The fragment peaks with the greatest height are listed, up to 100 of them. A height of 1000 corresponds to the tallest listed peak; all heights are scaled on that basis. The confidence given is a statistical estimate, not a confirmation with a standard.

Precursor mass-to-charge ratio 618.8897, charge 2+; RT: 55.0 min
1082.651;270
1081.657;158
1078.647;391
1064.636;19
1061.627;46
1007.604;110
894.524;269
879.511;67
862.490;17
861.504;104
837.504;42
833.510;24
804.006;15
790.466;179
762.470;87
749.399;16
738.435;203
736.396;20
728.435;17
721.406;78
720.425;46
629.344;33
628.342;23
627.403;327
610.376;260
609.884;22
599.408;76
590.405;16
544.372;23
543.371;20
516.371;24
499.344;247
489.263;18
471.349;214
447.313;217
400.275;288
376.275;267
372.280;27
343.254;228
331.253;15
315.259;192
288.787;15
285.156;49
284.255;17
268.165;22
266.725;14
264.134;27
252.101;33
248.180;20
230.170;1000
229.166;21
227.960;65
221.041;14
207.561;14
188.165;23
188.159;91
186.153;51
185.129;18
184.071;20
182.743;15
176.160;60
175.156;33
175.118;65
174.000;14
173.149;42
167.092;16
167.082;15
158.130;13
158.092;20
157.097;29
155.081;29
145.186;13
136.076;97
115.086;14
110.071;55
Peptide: [TMT6plex]-LGVQYAK[TMT6plex]
Reliability: firm, 99%
Calculated monoisotopic mass: 1235.7644 Da; Precursor mass error: +0.4 ppm; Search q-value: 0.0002; Stretches of unproven order: none
What each peak is:
136.076 Imm-Y
157.097 int GV
230.170 tag ion
285.156 int GVQ
315.259 a1
343.254 b1
372.280 a2
376.275 y1
400.275 b2
447.313 y2
471.349 a3
499.344 b3
599.408 a4
609.884 precursor-H2O²⁺
610.376 y3
627.403 b4
720.425 y4-H2O
721.406 y4-NH3
738.435 y4
762.470 a5
790.466 b5
833.510 a6
837.504 y5
861.504 b6
894.524 y6

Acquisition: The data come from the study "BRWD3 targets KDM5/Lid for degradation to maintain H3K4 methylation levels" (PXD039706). Source species: Drosophila melanogaster. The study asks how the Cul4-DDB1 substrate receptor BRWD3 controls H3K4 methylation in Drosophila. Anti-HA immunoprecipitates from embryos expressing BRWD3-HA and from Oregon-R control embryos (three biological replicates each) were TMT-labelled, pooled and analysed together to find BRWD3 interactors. Sample conditions: material: embryos; time: 18-24 h after egg laying; extract: anti-HA immunoprecipitation; mixed conditions: BRWD3-HA IP and Oregon-R control IP, 3 replicates each. enzyme=trypsin. Instrument: Orbitrap Fusion; fragmentation: HCD.